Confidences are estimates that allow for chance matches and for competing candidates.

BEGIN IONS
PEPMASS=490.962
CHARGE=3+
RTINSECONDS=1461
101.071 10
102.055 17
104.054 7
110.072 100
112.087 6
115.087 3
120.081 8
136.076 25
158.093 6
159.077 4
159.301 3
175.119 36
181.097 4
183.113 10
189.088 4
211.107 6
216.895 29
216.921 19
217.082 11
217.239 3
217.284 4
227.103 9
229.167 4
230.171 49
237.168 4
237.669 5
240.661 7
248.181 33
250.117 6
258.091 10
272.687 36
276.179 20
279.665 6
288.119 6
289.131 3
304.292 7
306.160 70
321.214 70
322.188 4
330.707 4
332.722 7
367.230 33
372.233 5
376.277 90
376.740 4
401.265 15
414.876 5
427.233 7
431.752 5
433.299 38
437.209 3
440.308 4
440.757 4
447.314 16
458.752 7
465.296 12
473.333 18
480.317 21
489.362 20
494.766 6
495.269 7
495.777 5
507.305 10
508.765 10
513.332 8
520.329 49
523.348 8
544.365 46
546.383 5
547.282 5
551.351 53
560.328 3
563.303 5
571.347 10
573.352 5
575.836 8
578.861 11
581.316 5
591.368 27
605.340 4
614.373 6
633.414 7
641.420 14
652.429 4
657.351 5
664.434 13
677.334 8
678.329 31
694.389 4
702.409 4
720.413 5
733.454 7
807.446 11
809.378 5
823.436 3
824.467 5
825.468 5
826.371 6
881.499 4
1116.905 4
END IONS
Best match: [+229.1629]-HLALSEASGK[+229.1629]
P(correct): 99%
PTMs: a TMT 6/10/11-plex tag on the N-terminus and a TMT 6/10/11-plex tag on K10
Calculated monoisotopic mass: 1469.8608 Da
Backbone bonds with an ion: 9 of 9
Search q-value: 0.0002
Species: Rattus norvegicus
Order not fixed by the main ion series: none
Ion assignments: 102.055 [imm E], 110.072 [imm H], 230.171 [whole tag], 240.661 [b2^2], 276.179 [b3^2], 288.119 [int. SEA], 332.722 [b4^2], 367.230 [b1], 376.277 [y1], 431.752 [b6-H2O^2], 433.299 [y2], 440.757 [b6^2], 480.317 [b2], 520.329 [y3], 551.351 [b3], 573.352 [y4-H2O], 591.368 [y4], 664.434 [b4], 720.413 [y5], 733.454 [b5-H2O], 807.446 [y6]

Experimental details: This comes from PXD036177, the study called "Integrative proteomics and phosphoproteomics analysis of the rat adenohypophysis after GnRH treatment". Taxon: Rattus norvegicus. Recorded for this sample: material: adenohypophysis; multiplexed conditions: negative control and GnRH (gonadorelin) treated. The enzyme used for digestion was trypsin. Setup: Q Exactive HF, HCD.